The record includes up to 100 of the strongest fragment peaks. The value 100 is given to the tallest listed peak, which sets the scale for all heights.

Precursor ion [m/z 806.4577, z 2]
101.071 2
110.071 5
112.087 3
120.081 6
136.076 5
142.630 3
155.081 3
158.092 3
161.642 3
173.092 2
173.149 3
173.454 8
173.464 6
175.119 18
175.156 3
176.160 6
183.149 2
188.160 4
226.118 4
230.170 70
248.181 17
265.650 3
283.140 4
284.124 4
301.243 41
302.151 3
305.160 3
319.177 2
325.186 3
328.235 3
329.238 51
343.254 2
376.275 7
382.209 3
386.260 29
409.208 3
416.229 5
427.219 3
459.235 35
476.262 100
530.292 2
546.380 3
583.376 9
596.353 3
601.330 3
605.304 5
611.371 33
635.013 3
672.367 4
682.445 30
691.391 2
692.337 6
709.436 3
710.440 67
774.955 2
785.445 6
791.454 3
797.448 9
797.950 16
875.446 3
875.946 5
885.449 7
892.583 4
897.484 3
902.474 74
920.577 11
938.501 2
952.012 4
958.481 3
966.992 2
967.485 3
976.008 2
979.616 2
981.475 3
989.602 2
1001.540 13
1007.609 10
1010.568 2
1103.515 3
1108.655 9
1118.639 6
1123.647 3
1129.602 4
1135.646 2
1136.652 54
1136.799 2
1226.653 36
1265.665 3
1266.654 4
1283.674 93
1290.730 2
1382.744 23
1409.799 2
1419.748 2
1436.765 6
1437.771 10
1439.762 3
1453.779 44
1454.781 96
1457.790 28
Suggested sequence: [TMT6plex]-VGPQVPLSEPGFR
ID confidence: 99%
Modified residues: a TMT 6/10/11-plex tag on the N-terminus
Calculated monoisotopic mass: 1610.8983 Da
Precursor error: +1.6 ppm
Explained intensity: 70%
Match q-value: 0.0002
Protein match: Epidermal growth factor receptor kinase substrate 8-like protein 2 (EPS8L2, Q9H6S3)
Location: 224-236
Species: Homo sapiens
Annotation:
y1: 175.119
y4: 476.262
y5: 605.304
y6: 692.337
y8: 902.474
y9: 1001.540
y10: 1129.602
y11: 1226.653
y12: 1283.674
b1: 329.238
b2: 386.260
b4: 611.371
b5: 710.440
b7: 920.577
b8: 1007.609
b9: 1136.652
b11: 1290.730
y1-NH3: 158.092
y2-NH3: 305.160
y4-NH3: 459.235
y8-NH3: 885.449
y12-H2O: 1265.665
y12-NH3: 1266.654
b8-H2O: 989.602
b9-H2O: 1118.639
a1: 301.243
a4: 583.376
a5: 682.445
a7: 892.583
a8: 979.616
a9: 1108.655
parent-H2O²⁺: 797.448
parent-NH3²⁺: 797.950
int. GP: 155.081
int. PQ: 226.118
int. GPQ: 283.140
int. EPG: 284.124
int. PGF: 302.151
int. PQV: 325.186
int. GPQV: 382.209
int. PLSE: 427.219
imm(Q): 101.071
imm(R-NH3): 112.087
imm(F): 120.081
tag ion: 230.170

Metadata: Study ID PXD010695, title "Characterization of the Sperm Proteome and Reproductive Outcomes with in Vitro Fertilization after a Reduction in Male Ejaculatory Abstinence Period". Source species: Homo sapiens. Sample conditions: material: sperm from semen; clinical group: normal. Enzymatic digestion was performed using trypsin. MS2 spectra: HCD, acquired on Orbitrap Fusion.